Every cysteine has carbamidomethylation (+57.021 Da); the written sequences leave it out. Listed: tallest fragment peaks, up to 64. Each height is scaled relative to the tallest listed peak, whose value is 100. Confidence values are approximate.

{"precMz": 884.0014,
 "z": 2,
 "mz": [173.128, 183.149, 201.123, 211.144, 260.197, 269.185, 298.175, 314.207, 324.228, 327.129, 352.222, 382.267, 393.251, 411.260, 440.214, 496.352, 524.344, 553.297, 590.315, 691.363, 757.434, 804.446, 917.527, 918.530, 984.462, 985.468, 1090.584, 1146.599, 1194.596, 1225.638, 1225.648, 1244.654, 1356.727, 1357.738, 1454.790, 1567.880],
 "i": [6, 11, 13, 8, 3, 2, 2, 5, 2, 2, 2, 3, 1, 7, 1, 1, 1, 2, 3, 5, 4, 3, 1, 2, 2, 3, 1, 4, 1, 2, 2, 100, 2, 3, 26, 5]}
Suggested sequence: SLLPLPGGDLLTGGTDLK
Match probability: 99%
Monoisotopic mass: 1765.9826 Da
Share of listed intensity explained: 28%
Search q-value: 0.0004
Observed mass: 1765.988 Da
Annotation: 173.13: a2, 201.12: b2, 260.20: y2, 314.21: b3, 324.23: internal-LLP, 327.13: internal-PGGD, 393.25: b4-18, 411.26: b4, 440.21: internal-PGGDL, 496.35: a5, 524.34: b5, 553.30: internal-PGGDLL, 590.32: y6, 691.36: y7, 804.45: y8, 917.53: y9, 1146.60: y12, 1225.64: y13-18, 1356.73: y14, 1357.74: y14 M+1

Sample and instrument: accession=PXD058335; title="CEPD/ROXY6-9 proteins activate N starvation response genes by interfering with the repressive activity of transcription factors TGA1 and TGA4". The sample analysed here came from Arabidopsis thaliana. Sample conditions: strain: Col-0; material: root; treatment: biotin 150 µM, 1 h; extract: streptavidin pull-down of biotinylated proteins. Digested with trypsin. Mass spectrometer: Q Exactive HF. Charge deconvolution was applied to those fragments whose charge was readable.